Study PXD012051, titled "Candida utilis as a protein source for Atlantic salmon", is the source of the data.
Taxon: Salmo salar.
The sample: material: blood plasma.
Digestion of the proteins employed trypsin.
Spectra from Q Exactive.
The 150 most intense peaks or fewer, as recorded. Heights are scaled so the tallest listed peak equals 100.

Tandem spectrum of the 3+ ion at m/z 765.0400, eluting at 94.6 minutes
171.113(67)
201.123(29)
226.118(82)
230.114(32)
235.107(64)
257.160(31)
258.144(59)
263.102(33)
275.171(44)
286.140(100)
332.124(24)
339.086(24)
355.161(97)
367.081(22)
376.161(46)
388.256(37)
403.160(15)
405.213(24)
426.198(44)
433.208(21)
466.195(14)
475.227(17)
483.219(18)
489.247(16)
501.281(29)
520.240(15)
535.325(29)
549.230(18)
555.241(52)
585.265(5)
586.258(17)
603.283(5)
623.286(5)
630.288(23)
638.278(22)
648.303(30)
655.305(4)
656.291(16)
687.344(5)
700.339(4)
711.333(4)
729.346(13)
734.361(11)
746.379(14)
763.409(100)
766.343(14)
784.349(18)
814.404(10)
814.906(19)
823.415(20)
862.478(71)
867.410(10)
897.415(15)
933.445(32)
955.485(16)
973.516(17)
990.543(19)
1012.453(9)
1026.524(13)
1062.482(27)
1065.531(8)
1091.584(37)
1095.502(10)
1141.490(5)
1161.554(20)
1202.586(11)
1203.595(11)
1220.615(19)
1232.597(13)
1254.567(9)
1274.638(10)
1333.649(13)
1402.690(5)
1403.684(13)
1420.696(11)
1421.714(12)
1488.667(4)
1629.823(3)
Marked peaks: 171.113 (b2); 226.118 (int(QP)); 230.114 (int(TQ)); 235.107 (int(FS)); 257.160 (y2-H2O); 258.144 (a3); 263.102 (int(DF)); 275.171 (y2); 286.140 (b3); 355.161 (int(PQE)); 376.161 (int(NNF)); 388.256 (y3); 405.213 (a4); 426.198 (int(PQEA)); 433.208 (b4); 475.227 (int(VNNF)); 483.219 (int(QPQE)); 489.247 (int(NNFI)); 520.240 (b5); 535.325 (y4); 555.241 (int(PQEAE)); 630.288 (b6-H2O); 648.303 (b6); 656.291 (int(PQEAET)); 746.379 (y6-NH3); 763.409 (y6); 814.404 (y14-H2O++); 814.906 (y14-NH3++); 823.415 (y14++); 862.478 (y7); 973.516 (y8-NH3); 990.543 (y8); 1091.584 (y9); 1203.595 (y10-NH3); 1274.638 (y11-NH3); 1402.690 (y12-H2O); 1403.684 (y12-NH3); 1420.696 (y12)
Top candidate: AVDFSQPQEAETQVNNFIQK
Est. probability: 99%
From protein: Angiotensinogen (ANGT, B5X4A7); Location: 210-229; Organism: Salmo salar